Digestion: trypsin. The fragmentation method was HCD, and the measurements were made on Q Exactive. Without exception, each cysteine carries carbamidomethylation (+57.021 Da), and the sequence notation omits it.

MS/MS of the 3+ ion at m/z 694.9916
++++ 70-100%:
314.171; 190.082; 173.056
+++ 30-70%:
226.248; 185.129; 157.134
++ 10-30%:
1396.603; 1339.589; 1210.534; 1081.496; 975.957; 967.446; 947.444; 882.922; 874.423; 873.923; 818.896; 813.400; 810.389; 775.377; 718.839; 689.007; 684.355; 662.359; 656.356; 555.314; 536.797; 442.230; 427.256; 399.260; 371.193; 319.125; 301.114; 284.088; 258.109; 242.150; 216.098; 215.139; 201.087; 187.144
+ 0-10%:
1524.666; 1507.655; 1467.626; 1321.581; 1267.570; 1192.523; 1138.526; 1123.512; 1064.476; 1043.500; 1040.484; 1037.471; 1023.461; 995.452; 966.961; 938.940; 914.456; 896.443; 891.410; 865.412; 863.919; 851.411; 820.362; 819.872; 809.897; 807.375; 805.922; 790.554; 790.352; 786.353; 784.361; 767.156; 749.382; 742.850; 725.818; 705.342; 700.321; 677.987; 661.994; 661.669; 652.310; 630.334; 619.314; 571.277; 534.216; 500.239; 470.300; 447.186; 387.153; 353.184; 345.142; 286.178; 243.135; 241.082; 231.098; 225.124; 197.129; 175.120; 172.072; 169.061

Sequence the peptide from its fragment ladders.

Converting the precursor at m/z 694.9916 (3+) to neutral mass gives 2081.953 Da.

The y series goes from the C-terminus, and its starting value is water plus a proton (19.018):
y2 190.082: +171.064 = a gap that could be G + N
y3 319.125: +129.043 = E
y4 447.186: +128.061 = Q
y5 534.216: +87.030 = S
y7 784.361: +250.145 = a gap that could be H + L/I
y9 1040.484: +256.123 = possibly Q + Q
What is left from the last y ion to MH+: 1042.48 = a gap, left open

b ions, from the N-terminus, starting at a proton (1.007):
b2 185.129: +184.122 = a gap that could be A + L/I
b3 314.171: +129.042 = E
b4 427.256: +113.085 = L/I
b5 555.314: +128.058 = Q
b6 684.355: +129.041 = E
b7 813.400: +129.045 = E
b8 914.456: +101.056 = T
b9 1043.500: +129.044 = E

Partial sequence: [184.122 Da]ELQEETE[256.123 Da][250.145 Da]SQE[171.064 Da]. I and L are not distinguished.

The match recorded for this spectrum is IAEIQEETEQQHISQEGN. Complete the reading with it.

- IA: calculated 184.121, observed 184.122
- QQ: calculated 256.117, observed 256.123
- HI: calculated 250.143, observed 250.145
- GN: calculated 171.064, observed 171.064
Total: 2081.950 Da calculated, 2081.953 Da from the precursor.

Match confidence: 0.99
Ion assignments: 157.134 -> a_2 | 172.072 -> y_2-H2O | 173.056 -> y_2-NH3 | 185.129 -> b_2 | 190.082 -> y_2 | 201.087 -> internal AE | 215.139 -> internal EI-CO | 216.098 -> internal SQ | 225.124 -> internal EI-H2O | 231.098 -> internal ET | 242.150 -> internal IQ | 243.135 -> internal EI | 258.109 -> internal QE | 286.178 -> a_3 | 301.114 -> y_3-H2O | 314.171 -> b_3 | 319.125 -> y_3 | 345.142 -> internal SQE | 353.184 -> internal EIQ-H2O | 371.193 -> internal EIQ | 387.153 -> internal QEE | 399.260 -> a_4 | 427.256 -> b_4 | 442.230 -> internal AEIQ | 447.186 -> y_4 | 500.239 -> internal EIQE | 534.216 -> y_5 | 555.314 -> b_5 | 684.355 -> b_6 | 718.839 -> b_12²⁺ | 775.377 -> b_13²⁺ | 784.361 -> y_7 | 809.897 -> b_14-H2O²⁺ | 810.389 -> b_14-NH3²⁺ | 813.400 -> b_7 | 818.896 -> b_14²⁺ | 873.923 -> b_15-H2O²⁺ | 874.423 -> b_15-H2O²⁺ iso1 | 882.922 -> b_15²⁺ | 896.443 -> b_8-H2O | 914.456 -> b_8 | 938.940 -> b_16-NH3²⁺ | 947.444 -> b_16²⁺ | 966.961 -> b_17-H2O²⁺ | 967.446 -> b_17-NH3²⁺ | 975.957 -> b_17²⁺ | 1040.484 -> y_9 | 1043.500 -> b_9